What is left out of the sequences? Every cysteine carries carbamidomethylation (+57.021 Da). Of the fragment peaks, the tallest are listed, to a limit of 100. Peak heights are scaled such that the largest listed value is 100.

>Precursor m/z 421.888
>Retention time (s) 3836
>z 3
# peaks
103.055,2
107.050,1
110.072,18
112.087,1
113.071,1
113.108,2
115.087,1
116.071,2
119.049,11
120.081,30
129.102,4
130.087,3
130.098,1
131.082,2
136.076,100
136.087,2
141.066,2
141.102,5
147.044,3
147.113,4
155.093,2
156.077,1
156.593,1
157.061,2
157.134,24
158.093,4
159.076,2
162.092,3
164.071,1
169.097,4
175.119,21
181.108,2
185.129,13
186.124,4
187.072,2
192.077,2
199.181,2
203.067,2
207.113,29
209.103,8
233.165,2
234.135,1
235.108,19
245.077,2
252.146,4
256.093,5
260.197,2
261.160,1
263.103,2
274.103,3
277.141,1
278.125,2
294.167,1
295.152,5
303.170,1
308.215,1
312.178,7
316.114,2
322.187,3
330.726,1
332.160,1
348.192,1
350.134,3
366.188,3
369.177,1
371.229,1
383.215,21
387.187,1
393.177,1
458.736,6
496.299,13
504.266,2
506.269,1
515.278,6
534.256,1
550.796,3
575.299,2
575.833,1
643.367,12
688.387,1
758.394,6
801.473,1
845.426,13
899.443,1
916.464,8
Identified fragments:
mz,ion
110.072,imm. H
112.087,imm. R-NH3
120.081,imm. F
131.082,int. AS-CO
136.076,imm. Y
141.066,int. AS-H2O
156.593,y2++
157.134,int. AL-CO
158.093,y1-NH3
159.076,int. AS
175.119,y1
181.108,int. AH-CO
185.129,int. AL
203.067,int. SD
207.113,a2
209.103,int. AH
233.165,int. FL-CO
235.108,b2
256.093,int. ASD-H2O
261.160,int. FL
263.103,int. DF
274.103,int. ASD
294.167,y2-H2O
295.152,y2-NH3
312.178,y2
322.187,y5++
348.192,b3
350.134,int. SDF
366.188,y3-NH3
383.215,y3
387.187,int. LASD
458.736,y8++
496.299,y4
515.278,y9++
550.796,y10++
643.367,y5
758.394,y6
845.426,y7
899.443,y8-NH3
916.464,y8
Potential peptides:
1. YALASDFLAHR	confident, 99%
Modifications: none
Chemical formula: C58H86N16O16
Calculated mass: 1262.6408 Da
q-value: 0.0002
Observed mass: 1262.642 Da

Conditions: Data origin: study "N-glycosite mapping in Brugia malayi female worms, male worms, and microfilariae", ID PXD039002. Taxon: Brugia malayi. Sample details: material: microfilariae; time: microfilariae; treatment: PNGase F deglycosylation in 18O water; extract: total tryptic peptides (no enrichment). Digestion enzyme: trypsin. Measured on Q Exactive (HCD).